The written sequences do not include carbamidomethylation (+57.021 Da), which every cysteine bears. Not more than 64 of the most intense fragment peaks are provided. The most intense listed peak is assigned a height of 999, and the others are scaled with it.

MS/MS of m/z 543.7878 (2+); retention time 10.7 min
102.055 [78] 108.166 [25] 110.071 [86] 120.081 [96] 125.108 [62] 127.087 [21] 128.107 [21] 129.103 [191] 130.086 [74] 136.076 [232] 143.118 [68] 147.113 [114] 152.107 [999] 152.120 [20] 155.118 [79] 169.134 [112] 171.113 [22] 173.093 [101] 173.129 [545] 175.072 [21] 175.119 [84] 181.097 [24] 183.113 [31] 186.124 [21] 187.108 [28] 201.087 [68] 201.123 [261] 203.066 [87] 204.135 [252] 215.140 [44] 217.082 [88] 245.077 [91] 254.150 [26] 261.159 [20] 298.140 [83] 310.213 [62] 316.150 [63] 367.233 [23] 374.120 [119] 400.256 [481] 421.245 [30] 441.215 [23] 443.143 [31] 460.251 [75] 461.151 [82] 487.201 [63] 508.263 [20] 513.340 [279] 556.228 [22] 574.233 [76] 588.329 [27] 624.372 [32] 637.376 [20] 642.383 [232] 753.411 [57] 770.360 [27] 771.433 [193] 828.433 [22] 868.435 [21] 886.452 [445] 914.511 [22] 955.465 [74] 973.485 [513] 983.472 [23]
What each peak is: imm E 102.06; y(1)-H2O 129.10; y(1)-NH3 130.09; y(1) 147.11; a(2) 173.13; internal SD-CO 175.07; b(2)-H2O 183.11; y(2)-H2O 186.12; y(2)-NH3 187.11; b(2) 201.12; internal SD 203.07; y(2) 204.14; internal DE-CO 217.08; internal DE 245.08; internal K(cr)G 254.15; b(3)-H2O 298.14; internal LK(cr) 310.21; b(3) 316.15; internal LK(cr)G 367.23; internal DEE 374.12; y(3) 400.26; internal SDEE 461.15; internal DEEL 487.20; y(4) 513.34; b(5)-H2O 556.23; b(5) 574.23; y(5)-H2O 624.37; y(5) 642.38; y(6)-H2O 753.41; y(6) 771.43; y(7)-H2O 868.44; y(7) 886.45; y(8)-H2O 955.47; y(8) 973.49
Best hit: LSDEELK(cr)GK
Estimated confidence: confident
Modified residues: crotonylation on K7
Formula: C47H79N11O18
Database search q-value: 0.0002
Source protein: Protein translocase subunit SecA (secA, Q8X996)
Protein's organism: Escherichia coli
Observed mass: 1085.561 Da
Residues whose order the peaks leave open: none

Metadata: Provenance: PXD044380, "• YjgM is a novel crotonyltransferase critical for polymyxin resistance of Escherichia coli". Organism(s): Escherichia coli. The study asks whether lysine crotonylation occurs in Escherichia coli and how the crotonyltransferase YjgM affects polymyxin resistance through crotonylation of PmrA. Crotonylated peptides were enriched from whole-cell protein digests and analysed by LC-MS/MS. Only one wild-type run is deposited here. Whole-cell protein digested with trypsin; crotonyl-lysine peptides enriched with anti-crotonyl resin; nanoLC on a 15 cm C18 column with a 40 min gradient; NSI Q Exactive Plus MS/MS. The sample: material: whole-cell protein; genotype: wild type; extract: crotonyl-lysine peptide enrichment. Proteins were cut into peptides with trypsin. Acquired with HCD fragmentation.